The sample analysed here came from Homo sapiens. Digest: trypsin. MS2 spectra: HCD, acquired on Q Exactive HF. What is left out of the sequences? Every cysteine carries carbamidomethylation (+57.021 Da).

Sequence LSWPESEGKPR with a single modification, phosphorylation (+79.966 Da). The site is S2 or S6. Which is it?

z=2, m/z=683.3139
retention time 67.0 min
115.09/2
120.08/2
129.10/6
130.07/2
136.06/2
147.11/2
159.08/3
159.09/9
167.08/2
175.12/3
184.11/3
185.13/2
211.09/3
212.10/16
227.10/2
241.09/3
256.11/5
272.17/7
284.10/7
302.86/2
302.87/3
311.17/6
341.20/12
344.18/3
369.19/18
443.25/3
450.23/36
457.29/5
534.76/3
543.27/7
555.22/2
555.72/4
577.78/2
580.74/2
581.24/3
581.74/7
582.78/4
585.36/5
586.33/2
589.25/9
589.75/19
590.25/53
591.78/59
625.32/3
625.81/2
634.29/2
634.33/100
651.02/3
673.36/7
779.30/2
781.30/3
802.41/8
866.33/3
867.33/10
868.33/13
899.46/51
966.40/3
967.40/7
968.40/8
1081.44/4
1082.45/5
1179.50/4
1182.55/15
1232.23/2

Putting the modification on S2 matches y8 2+ at 450.23, y7 at 802.41 and y8 at 899.46; putting it on S6 does not. The modification sits at S2, so the peptide is LS(+79.97)WPESEGKPR.

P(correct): 0.99
Ions assigned: 634.33 (p-H3PO4 2+); 899.46 (y8); 450.23 (y8 2+); 369.19 (b3-H3PO4); 159.09 (Imm-W); 802.41 (y7); 272.17 (y2); 673.36 (y6); 543.27 (y9 2+); 457.29 (y4); 175.12 (y1); 534.76 (y9-NH3 2+); 227.10 (internal PE); 577.78 (y10-H3PO4 2+); 586.33 (y5)